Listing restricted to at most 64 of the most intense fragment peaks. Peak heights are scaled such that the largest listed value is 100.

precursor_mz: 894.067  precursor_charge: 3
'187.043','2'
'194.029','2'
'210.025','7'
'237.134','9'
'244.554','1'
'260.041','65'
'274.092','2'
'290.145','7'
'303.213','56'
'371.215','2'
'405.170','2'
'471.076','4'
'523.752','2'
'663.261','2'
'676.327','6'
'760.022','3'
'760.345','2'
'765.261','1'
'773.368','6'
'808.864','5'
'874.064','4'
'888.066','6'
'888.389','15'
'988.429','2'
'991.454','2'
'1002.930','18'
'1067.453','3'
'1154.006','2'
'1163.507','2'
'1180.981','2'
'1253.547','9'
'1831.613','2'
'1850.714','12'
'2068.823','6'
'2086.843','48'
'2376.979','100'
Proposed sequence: GSEEYRAPRPQSEESWDEEDKR
Match confidence: probable
Elemental formula: C111H166N34O44
Theoretical neutral mass: 2679.1797 Da
Explained intensity: 29%
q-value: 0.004
From protein: Secretogranin-1 (CHGB, P05060)
Position in protein: 366-387
What each peak is:
y_2+: 303.213
y_5+: 676.327
b_9++: 523.752
b_14++: 808.864
b_17++: 1002.930
b_18++: 1067.453
b_21++: 1253.547
b_20-NH3++: 1180.981
precursor-H2O+++: 888.066
precursor-NH3+++: 888.389

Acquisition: The biological material was derived from Homo sapiens. Experimental condition: material: cerebrospinal fluid. The sample was digested using trypsin. Measurements were performed with Q Exactive as the instrument. These are deconvoluted peaks, so an ion of higher charge, the precursor included, can appear at its 1+ m/z.